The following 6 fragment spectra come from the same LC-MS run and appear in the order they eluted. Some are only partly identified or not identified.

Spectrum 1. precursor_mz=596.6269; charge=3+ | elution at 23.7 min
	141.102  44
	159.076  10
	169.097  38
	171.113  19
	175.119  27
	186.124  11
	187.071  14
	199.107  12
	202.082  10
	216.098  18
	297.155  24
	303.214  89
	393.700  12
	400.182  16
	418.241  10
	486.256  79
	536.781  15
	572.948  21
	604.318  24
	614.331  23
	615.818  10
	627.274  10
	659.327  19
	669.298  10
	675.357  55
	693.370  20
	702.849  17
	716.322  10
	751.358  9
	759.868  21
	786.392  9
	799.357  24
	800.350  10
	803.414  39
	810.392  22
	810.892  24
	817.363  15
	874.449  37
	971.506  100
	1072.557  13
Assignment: no reliable match
Neutral mass: 1786.859 Da

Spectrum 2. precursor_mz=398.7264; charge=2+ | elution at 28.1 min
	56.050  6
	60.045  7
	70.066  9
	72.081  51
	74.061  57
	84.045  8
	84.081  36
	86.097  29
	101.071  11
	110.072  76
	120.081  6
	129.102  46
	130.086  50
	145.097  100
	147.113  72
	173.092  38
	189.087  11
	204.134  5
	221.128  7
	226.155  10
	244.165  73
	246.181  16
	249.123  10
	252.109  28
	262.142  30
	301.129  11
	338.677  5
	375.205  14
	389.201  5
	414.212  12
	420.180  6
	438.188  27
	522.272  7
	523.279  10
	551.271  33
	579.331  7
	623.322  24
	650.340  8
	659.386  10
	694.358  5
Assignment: HVGWIGK (confidence 0.35) / something unlisted (confidence 0.65)
Neutral mass: 795.438 Da
Peak annotations:
72.081	immonium V
84.081	immonium K-NH3
86.097	immonium L/I
110.072	immonium H
129.102	y1-H2O
130.086	y1-NH3
147.113	y1
204.134	y2
414.212	int GWIG
650.340	b6
659.386	y6

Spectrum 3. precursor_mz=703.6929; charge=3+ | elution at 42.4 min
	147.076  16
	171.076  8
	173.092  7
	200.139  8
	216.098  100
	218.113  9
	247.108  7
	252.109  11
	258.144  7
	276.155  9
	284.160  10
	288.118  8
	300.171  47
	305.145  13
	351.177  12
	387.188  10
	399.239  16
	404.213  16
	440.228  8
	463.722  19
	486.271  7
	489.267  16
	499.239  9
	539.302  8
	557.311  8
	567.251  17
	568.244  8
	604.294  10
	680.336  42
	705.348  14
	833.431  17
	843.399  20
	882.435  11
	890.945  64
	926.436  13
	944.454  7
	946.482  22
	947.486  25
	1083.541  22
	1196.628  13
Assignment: no confident match
Neutral mass: 2108.057 Da

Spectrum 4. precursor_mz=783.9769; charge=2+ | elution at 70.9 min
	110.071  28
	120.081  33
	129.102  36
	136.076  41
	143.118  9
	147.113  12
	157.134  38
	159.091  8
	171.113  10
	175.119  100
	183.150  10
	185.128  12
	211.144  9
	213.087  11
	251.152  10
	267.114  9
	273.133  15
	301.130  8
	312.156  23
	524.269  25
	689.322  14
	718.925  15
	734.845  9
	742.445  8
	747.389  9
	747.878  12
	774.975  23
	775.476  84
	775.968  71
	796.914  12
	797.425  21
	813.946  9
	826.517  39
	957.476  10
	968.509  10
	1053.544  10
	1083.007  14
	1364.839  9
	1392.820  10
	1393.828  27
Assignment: IPFLNRPATVAVLR (confidence 0.60) / something unlisted (confidence 0.40)
Neutral mass: 1565.939 Da
Peak annotations:
120.081	immonium F
175.119	y1
183.150	a2
211.144	b2
718.925	y13-NH3++
774.975	prec-H2O++
775.476	prec-NH3++
826.517	y8
1364.839	a13
1392.820	b13

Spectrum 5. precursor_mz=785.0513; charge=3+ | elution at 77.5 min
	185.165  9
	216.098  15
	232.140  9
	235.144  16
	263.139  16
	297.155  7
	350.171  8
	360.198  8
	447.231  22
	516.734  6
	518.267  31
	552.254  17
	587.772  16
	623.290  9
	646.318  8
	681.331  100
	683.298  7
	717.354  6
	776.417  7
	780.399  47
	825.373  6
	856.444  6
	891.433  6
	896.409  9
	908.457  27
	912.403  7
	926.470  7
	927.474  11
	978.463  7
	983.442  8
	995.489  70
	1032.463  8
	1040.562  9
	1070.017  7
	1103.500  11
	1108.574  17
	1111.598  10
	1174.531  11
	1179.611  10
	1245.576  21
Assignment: VYSPAQAEADAAAISQVYASQGR (confidence 0.99)
Bonds covered: 14 of 22 | Neutral mass: 2352.132 Da | Order not fixed by the main ion series: V1-Y2, P4-Q6, E8-D10, Y18-S20, G22-R23
Peak annotations:
216.098	int SQ
232.140	y2
235.144	a2
263.139	b2
297.155	int PAQ
350.171	b3
360.198	y3
646.318	b6
681.331	y6
717.354	b7
780.399	y7
891.433	y8-NH3
908.457	y8
978.463	y9-NH3
995.489	y9
1032.463	b10
1103.500	b11
1108.574	y10
1174.531	b12
1179.611	y11
1245.576	b13

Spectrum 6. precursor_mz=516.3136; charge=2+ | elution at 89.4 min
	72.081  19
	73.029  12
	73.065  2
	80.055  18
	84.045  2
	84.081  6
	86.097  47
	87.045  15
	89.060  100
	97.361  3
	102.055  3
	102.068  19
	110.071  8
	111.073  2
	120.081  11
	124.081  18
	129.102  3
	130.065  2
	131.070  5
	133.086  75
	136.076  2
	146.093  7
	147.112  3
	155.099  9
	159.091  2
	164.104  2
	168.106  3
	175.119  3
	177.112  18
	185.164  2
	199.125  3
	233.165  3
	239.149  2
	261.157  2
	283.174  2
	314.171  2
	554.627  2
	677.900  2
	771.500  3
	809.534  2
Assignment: no peptide assigned
Neutral mass: 1030.613 Da

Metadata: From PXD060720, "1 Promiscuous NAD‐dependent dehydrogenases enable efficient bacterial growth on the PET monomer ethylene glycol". Species of origin: Paracoccus denitrificans SD1. Recorded for this sample: material: cells. Proteins were cut into peptides with trypsin. MS/MS on Orbitrap Exploris 480, fragmentation by HCD.